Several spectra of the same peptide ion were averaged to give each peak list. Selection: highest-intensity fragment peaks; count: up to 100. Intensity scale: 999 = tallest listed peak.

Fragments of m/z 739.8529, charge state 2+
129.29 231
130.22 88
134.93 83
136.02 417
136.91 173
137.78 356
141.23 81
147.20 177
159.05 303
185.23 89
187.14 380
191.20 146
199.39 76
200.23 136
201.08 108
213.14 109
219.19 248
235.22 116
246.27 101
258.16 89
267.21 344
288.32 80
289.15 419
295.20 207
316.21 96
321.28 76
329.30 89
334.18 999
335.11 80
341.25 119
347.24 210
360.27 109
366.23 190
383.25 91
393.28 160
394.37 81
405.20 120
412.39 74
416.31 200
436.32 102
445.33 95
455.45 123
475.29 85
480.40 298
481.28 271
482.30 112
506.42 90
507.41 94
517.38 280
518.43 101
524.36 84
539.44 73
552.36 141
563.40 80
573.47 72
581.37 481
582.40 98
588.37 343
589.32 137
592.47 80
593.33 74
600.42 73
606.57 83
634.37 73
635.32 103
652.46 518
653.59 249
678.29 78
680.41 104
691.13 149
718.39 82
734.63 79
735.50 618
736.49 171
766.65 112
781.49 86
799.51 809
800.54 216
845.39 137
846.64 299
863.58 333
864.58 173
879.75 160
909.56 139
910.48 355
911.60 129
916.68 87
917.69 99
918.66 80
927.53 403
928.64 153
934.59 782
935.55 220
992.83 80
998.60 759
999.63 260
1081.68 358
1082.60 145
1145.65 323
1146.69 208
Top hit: DAFFAQFATSM[+15.9949]VK, 99%
Modified residues: oxidation on M11 | Calculated monoisotopic mass: 1477.6912 Da | Bonds covered: 11 of 12 | Residues whose order the peaks leave open: D1-A2
Peak labels: 334.18 b3, 799.51 y7, 998.60 y9, 652.46 y6, 581.37 y5, 927.53 y8, 187.14 b2, 1145.65 y10, 159.05 a2, 480.40 y4, 481.28 b4, 653.59 y6 M+1, 800.54 y7 M+1, 1146.69 y10 M+1, 147.20 y1, 393.28 y3, 928.64 y8 M+1, 552.36 b5, 909.56 y8-18, 482.30 b4 M+1, 680.41 b6, 246.27 y2, 582.40 y5 M+1, 316.21 b3-18, 781.49 y7-18, 524.36 a5, 563.40 y5-18, 634.37 y6-18, 573.47 y10^2

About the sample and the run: Organism(s): Zea mays. The method of fragmentation was HCD. The fragment scans are low resolution (about ±0.5 m/z).